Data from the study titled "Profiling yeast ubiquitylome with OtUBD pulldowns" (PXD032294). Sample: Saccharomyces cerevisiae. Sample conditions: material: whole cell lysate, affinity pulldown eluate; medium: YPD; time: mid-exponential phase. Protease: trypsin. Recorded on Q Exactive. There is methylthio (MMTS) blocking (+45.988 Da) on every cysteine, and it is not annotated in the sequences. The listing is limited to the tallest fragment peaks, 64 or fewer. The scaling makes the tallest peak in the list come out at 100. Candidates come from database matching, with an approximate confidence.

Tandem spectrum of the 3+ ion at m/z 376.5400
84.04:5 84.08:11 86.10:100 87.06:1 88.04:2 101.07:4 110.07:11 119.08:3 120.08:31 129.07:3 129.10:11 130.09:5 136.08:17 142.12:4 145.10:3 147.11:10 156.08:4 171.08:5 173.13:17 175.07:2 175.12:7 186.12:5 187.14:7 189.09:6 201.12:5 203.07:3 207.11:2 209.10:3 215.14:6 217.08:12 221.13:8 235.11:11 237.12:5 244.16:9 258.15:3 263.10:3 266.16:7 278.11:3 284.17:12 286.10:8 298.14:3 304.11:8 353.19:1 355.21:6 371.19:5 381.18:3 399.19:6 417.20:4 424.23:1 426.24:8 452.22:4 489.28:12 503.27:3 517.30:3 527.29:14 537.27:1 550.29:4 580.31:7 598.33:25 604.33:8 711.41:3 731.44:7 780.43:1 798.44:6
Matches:
* ITDSIATAAHK, 99%
Precursor error: -0.1 ppm | Explained intensity: 64% | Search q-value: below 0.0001 | Species: Saccharomyces cerevisiae | Measured neutral mass: 1126.598 Da
Ions assigned:
mz,ion
84.08,imm K-NH3
86.10,imm L/I
88.04,imm D
110.07,imm H
129.10,y1-H2O
130.09,y1-NH3
147.11,y1
173.13,int SI-CO
175.07,int DS-CO
187.14,a2
189.09,int TD-CO
201.12,int SI
203.07,int DS
209.10,int AH
215.14,b2
217.08,int TD
266.16,y2-H2O
284.17,y2
286.10,int TDS-H2O
304.11,int TDS
355.21,y3
381.18,int TAAH
399.19,b4-H2O
417.20,b4
426.24,y4
527.29,y5
580.31,y6-H2O
598.33,y6
711.41,y7
780.43,y8-H2O
798.44,y8